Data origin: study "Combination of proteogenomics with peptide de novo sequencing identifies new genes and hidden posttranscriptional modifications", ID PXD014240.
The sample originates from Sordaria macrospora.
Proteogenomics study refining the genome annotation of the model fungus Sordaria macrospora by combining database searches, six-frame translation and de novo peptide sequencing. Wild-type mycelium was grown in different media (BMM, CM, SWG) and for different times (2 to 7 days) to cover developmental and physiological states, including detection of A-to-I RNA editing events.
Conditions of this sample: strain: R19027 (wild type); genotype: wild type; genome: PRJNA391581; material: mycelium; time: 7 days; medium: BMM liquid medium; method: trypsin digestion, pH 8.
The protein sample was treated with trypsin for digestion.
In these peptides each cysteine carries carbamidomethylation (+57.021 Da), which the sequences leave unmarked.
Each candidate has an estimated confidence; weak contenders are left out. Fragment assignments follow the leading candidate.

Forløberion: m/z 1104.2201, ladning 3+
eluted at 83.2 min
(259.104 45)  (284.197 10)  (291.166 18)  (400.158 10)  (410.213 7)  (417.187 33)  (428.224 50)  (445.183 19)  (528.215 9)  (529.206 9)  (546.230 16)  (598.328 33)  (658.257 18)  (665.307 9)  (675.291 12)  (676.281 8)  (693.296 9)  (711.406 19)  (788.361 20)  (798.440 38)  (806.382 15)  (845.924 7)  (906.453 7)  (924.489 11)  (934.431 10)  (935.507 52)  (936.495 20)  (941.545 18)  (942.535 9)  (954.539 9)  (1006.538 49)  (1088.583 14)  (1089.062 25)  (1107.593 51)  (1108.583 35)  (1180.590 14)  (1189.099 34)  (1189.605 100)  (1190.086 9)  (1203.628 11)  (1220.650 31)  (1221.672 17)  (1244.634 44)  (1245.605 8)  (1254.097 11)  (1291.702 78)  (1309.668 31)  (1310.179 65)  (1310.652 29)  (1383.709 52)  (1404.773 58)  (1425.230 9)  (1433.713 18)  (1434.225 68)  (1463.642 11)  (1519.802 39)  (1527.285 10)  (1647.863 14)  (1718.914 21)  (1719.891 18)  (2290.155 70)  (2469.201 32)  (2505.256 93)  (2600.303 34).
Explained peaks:
291.166  y3 +SGK
428.224  y4 +H
598.328  y6 +AV
711.406  y7 +L
798.440  y8 +S
935.507  y9 +H
1006.538  y10 +A
1107.593  y11 +T
1220.650  y12 +L
1291.702  y13 +A
1404.773  y14 +L
1519.802  y15 +D
1647.863  y16 +Q
1718.914  y17 +A
924.489  y18^2+ +E
1088.583  y21^2+ +SLQ
2290.155  y22 +N
1189.099  y23^2+ +S
2505.256  y24 +Q
1309.668  y25^2+ +L
1433.713  y27^2+ +TF
259.104  b3 +NSG
445.183  b4 +W
546.230  b5 +T
693.296  b6 +F
806.382  b7 +L
934.431  b8 +Q
410.213  y4-18
1203.628  y12-17
1180.590  y23-17^2+
1244.634  y24-17^2+
2600.303  y25-18
1425.230  y27-17^2+
528.215  b5-18
529.206  b5-17
675.291  b6-18
676.281  b6-17
788.361  b7-18
417.187  a4
284.197  internal LAV
1310.179  y25^2+ isotope
Putative IDs:
#1 NSGWTFLQSNSLQEAQDLALTAHSLAVHSGK (99%)
Calculated monoisotopic mass: 3309.6378 Da | Error: +0.2 ppm | Explained intensity: 70% | Bond coverage: 23 of 30 | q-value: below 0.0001 | From protein: Sulfite reductase [NADPH] subunit beta (SMACR_07163, A0A8S8ZTY8) | Taxon: Sordaria macrospora | Observed mass: 3309.638 Da